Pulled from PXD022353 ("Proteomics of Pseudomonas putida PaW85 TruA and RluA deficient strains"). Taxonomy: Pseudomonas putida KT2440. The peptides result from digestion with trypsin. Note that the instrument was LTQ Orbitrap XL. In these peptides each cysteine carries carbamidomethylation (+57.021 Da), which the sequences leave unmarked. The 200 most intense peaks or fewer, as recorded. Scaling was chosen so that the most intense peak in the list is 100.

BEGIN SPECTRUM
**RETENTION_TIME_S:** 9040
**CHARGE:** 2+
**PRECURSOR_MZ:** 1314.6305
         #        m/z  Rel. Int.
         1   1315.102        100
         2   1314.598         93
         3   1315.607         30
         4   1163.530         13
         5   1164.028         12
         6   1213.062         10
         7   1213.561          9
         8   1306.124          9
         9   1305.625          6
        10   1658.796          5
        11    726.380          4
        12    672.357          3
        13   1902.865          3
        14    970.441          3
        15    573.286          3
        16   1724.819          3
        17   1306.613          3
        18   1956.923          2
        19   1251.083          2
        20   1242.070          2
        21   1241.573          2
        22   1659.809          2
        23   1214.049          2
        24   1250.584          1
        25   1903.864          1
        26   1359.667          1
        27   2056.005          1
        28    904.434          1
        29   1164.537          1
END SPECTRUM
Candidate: GIQHHVTMPSRDALDEDFFEVGK - 90%
Modifications: none
Theoretical neutral mass: 2627.2438 Da
Intensity explained: 29%
Bonds covered: 9 of 22
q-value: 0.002
Measured neutral mass: 2627.246 Da
Fragment assignments: 573.286 = b5, 672.357 = b6, 726.380 = y6, 904.434 = b8, 970.441 = y8, 1163.530 = b20^2+, 1164.028 = b20^2+ 13C, 1164.537 = b20^2+ 13C2, 1213.062 = b21^2+, 1213.561 = b21^2+ 13C, 1241.573 = b22^2+, 1242.070 = b22^2+ 13C, 1305.625 = p-H2O^2+, 1306.124 = p-H2O^2+ 13C, 1359.667 = b12, 1658.796 = b15, 1659.809 = b15 13C, 1724.819 = y15, 1902.865 = b17, 1903.864 = b17 13C, 1956.923 = y17, 2056.005 = y18